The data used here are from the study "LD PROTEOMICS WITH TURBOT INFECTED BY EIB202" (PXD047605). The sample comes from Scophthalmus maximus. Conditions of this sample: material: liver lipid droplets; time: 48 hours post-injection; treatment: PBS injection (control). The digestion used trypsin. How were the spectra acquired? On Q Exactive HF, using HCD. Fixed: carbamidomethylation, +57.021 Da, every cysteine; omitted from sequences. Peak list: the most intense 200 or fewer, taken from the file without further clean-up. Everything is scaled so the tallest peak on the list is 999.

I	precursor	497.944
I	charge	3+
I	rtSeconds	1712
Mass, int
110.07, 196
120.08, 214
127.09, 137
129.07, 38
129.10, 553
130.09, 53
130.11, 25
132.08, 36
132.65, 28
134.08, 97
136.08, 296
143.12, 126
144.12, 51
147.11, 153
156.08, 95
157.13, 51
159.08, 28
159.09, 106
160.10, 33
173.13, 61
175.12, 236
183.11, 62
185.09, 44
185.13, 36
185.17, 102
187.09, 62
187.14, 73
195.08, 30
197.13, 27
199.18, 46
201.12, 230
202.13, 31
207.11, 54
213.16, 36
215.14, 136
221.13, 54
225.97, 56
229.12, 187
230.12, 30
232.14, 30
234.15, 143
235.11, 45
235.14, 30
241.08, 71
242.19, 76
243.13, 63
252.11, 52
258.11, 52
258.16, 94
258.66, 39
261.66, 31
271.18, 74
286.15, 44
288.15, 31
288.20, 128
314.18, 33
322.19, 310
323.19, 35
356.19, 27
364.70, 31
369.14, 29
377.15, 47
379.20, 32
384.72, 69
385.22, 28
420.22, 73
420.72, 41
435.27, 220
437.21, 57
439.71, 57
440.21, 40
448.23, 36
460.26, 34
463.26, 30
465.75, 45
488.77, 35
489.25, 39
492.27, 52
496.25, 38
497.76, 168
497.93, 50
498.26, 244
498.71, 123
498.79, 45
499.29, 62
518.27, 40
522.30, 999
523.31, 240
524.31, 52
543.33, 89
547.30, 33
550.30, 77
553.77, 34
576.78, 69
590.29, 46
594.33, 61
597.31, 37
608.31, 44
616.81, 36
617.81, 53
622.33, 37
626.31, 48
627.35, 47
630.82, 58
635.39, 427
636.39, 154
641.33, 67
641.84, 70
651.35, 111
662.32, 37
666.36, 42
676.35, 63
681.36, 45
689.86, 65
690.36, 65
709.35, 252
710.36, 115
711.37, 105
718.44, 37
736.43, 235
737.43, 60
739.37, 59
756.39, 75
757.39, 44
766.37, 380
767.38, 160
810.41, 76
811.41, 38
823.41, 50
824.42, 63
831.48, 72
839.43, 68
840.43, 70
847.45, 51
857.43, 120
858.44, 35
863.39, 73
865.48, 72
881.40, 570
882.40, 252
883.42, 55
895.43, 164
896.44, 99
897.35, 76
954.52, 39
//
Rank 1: LKQEQETLSFIR, confident, 99%
PTMs: none; Chemical formula: C66H110N18O21; Calculated mass: 1490.8093 Da; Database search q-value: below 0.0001; Precursor neutral mass: 1490.810 Da
Ions assigned: 175.12 y1, 288.20 y2, 435.27 y3, 522.30 y4, 261.66 y4++, 635.39 y5, 736.43 y6, 865.48 y7, 689.86 y11++, 242.19 b2, 627.35 b5, 314.18 b5++, 756.39 b6, 857.43 b7, 271.18 y2-NH3, 718.44 y6-H2O, 616.81 y10-H2O++, 681.36 y11-NH3++, 839.43 b7-H2O, 420.22 b7-H2O++, 492.27 parent-NH3+++, 120.08 Imm-F, 420.72 b7-H2O++ iso1, 523.31 y4 iso1, 524.31 y4 iso2, 636.39 y5 iso1, 690.36 y11++ iso1, 737.43 y6 iso1, 757.39 b6 iso1, 840.43 b7-H2O iso1, 858.44 b7 iso1